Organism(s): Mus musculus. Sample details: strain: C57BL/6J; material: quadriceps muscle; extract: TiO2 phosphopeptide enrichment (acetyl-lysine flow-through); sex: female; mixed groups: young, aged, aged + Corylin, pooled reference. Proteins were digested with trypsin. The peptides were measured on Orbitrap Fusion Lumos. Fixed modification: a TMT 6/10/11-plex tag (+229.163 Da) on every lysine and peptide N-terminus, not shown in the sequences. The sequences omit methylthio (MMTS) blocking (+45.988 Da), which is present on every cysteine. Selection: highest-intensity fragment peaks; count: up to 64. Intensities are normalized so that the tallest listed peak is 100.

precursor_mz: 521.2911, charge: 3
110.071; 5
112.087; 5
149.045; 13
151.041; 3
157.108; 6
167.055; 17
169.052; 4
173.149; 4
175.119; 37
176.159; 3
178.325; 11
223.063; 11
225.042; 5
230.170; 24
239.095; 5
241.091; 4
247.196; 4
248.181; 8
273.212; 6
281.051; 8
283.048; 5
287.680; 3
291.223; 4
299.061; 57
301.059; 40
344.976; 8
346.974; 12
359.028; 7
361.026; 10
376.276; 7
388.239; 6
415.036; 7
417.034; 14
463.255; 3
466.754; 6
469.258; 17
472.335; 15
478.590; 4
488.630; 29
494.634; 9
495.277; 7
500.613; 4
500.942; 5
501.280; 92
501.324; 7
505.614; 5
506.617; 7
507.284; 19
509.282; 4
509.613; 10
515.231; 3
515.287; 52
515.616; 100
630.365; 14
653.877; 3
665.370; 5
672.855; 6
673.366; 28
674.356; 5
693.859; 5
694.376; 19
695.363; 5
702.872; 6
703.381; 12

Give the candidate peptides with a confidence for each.
ASLEQTERSRR (confident, 99%)

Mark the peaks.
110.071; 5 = ?
112.087; 5 = imm(R-NH3)
149.045; 13 = ?
151.041; 3 = ?
157.108; 6 = y1-H2O
167.055; 17 = ?
169.052; 4 = ?
173.149; 4 = ?
175.119; 37 = y1
176.159; 3 = ?
178.325; 11 = ?
223.063; 11 = ?
225.042; 5 = ?
230.170; 24 = tag ion
239.095; 5 = ?
241.091; 4 = ?
247.196; 4 = ?
248.181; 8 = ?
273.212; 6 = a1
281.051; 8 = ?
283.048; 5 = ?
287.680; 3 = y4 2+
291.223; 4 = ?
299.061; 57 = ?
301.059; 40 = ?
344.976; 8 = ?
346.974; 12 = ?
359.028; 7 = ?
361.026; 10 = ?
376.276; 7 = ?
388.239; 6 = b2
415.036; 7 = ?
417.034; 14 = ?
463.255; 3 = ?
466.754; 6 = y7 2+
469.258; 17 = ?
472.335; 15 = ?
478.590; 4 = ?
488.630; 29 = ?
494.634; 9 = ?
495.277; 7 = ?
500.613; 4 = ?
500.942; 5 = ?
501.280; 92 = ?
501.324; 7 = b3
505.614; 5 = ?
506.617; 7 = ?
507.284; 19 = ?
509.282; 4 = ?
509.613; 10 = ?
515.231; 3 = ?
515.287; 52 = prec-H2O 3+
515.616; 100 = prec-NH3 3+
630.365; 14 = b4
653.877; 3 = ?
665.370; 5 = ?
672.855; 6 = ?
673.366; 28 = ?
674.356; 5 = ?
693.859; 5 = ?
694.376; 19 = b10 2+
695.363; 5 = ?
702.872; 6 = ?
703.381; 12 = ?

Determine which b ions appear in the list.
b2, b3, b4 and b10.